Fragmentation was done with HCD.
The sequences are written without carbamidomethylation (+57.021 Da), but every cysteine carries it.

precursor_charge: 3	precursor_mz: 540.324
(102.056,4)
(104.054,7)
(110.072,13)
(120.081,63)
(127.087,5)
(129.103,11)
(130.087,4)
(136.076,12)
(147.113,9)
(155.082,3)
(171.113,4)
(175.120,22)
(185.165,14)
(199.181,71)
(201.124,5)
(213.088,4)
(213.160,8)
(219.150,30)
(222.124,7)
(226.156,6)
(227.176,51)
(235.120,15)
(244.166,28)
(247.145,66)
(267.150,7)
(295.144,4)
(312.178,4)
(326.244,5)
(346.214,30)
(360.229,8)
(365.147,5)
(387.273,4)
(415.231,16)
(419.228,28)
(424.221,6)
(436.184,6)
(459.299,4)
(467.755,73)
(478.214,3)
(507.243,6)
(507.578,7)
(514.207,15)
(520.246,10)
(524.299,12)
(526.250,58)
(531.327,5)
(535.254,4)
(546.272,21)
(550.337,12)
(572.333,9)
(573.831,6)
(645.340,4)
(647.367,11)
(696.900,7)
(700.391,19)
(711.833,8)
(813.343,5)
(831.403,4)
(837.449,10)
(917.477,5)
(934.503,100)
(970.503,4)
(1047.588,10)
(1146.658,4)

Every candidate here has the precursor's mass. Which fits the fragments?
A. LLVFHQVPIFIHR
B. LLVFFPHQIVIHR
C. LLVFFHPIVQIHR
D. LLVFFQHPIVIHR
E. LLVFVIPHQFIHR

Best fit: E

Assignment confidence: almost certain, 99%
Marked peaks: 110.072 is imm. H | 120.081 is imm. F | 175.120 is y1 | 185.165 is internal-LV-CO | 199.181 is a2 | 213.160 is internal-LV | 219.150 is internal-VF-CO | 227.176 is b2 | 235.120 is internal-PH | 247.145 is internal-VF | 312.178 is y2 | 326.244 is b3 | 346.214 is internal-VFV | 360.229 is internal-LVF | 419.228 is y6^2 | 459.299 is internal-LVFV | 467.755 is y7^2 | 524.299 is y8^2 | 572.333 is y4 | 573.831 is y9^2 | 647.367 is y10^2 | 696.900 is y11^2 | 700.391 is y5 | 837.449 is y6 | 917.477 is y7-NH3 | 934.503 is y7 | 1047.588 is y8 | 1146.658 is y9